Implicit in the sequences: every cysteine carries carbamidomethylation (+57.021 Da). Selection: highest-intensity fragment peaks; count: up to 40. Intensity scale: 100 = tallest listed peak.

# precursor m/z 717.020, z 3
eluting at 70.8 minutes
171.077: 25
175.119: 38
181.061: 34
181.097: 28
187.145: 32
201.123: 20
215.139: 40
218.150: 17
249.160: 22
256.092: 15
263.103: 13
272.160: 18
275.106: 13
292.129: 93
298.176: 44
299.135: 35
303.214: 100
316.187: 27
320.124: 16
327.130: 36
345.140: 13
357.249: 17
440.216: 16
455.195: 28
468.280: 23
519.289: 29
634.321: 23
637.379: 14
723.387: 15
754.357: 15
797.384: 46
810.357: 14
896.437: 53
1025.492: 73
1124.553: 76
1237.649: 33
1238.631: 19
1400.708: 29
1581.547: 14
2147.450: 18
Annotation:
  175.119 y1
  256.092 b3-H2O
  292.129 int. YQ
  303.214 y2
  327.130 b4-H2O
  345.140 b4
  440.216 b5-H2O
  455.195 int. YQY
  519.289 y4
  634.321 y5
  797.384 y6
  896.437 y7
  1025.492 b9
  1124.553 b10
  1237.649 y10
  1400.708 y11
Proposed sequence: ESGAIYQYIVEVYDTDKR
Match confidence: 0.99
Molecular formula: C96H145N23O33
Calculated mass: 2148.0375 Da
Intensity explained: 57%
From protein: glutathione transferase (MMYC01_203051, A0A175W609)
Position in protein: 74-91
Neutral mass: 2148.038 Da
Termini: one end was not made by the enzyme

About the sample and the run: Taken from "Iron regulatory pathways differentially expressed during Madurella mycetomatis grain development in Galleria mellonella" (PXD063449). The biological material was derived from Madurella mycetomatis. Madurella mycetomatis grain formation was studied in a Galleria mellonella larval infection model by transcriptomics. Sample conditions: strain: MM55; material: mycelia; treatment: iron limitation; time: 7 days; medium: iron-deplete yeast nitrogen base with glucose and glutamine, pH 6.5; extract: SDS lysate, FASP tryptic digest. Protease for the digest: trypsin. MS2 spectra: HCD, acquired on Q Exactive.